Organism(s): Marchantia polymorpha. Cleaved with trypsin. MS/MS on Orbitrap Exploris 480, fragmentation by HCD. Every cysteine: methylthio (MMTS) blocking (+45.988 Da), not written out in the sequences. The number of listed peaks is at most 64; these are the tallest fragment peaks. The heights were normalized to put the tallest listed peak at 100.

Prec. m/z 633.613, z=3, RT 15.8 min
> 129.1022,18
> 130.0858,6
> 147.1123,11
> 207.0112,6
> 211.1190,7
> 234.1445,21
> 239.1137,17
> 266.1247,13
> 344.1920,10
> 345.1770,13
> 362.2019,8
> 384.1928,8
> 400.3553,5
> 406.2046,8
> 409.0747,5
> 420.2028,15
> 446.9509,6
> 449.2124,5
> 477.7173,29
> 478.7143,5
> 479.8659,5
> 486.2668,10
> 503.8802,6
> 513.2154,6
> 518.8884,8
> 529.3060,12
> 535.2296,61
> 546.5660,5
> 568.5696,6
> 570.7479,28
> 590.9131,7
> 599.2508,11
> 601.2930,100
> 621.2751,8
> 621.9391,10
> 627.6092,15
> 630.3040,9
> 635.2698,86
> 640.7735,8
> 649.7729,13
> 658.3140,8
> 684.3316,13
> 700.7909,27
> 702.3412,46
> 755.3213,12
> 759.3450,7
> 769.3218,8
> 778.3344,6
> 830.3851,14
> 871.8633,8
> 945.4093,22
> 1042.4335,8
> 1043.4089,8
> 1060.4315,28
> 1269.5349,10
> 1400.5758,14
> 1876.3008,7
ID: RVTEDTHDDAEMHQSK, probability 99%
Modifications: none
Molecular formula: C75H119N25O31S
Theoretical neutral mass: 1897.8225 Da
Matched intensity: 82%
Bond coverage: 13 of 15
Fragment assignments: 129.1022 is y1-H2O; 130.0858 is y1-NH3; 147.1123 is y1; 211.1190 is int. TH-CO; 234.1445 is y2; 239.1137 is int. TH; 266.1247 is int. HQ; 344.1920 is y3-H2O; 345.1770 is y3-NH3; 362.2019 is y3; 420.2028 is b7++; 477.7173 is b8++; 486.2668 is b4; 535.2296 is b9++; 570.7479 is b10++; 599.2508 is y10++; 601.2930 is b5; 627.6092 is precursor-H2O+++; 630.3040 is y5; 635.2698 is b11++; 640.7735 is y11-H2O++; 649.7729 is y11++; 684.3316 is b6-H2O; 700.7909 is b12++; 702.3412 is b6; 759.3450 is y6; 769.3218 is b13++; 830.3851 is y7; 871.8633 is y15++; 945.4093 is y8; 1042.4335 is y9-H2O; 1043.4089 is y9-NH3; 1060.4315 is y9; 1269.5349 is b11; 1400.5758 is b12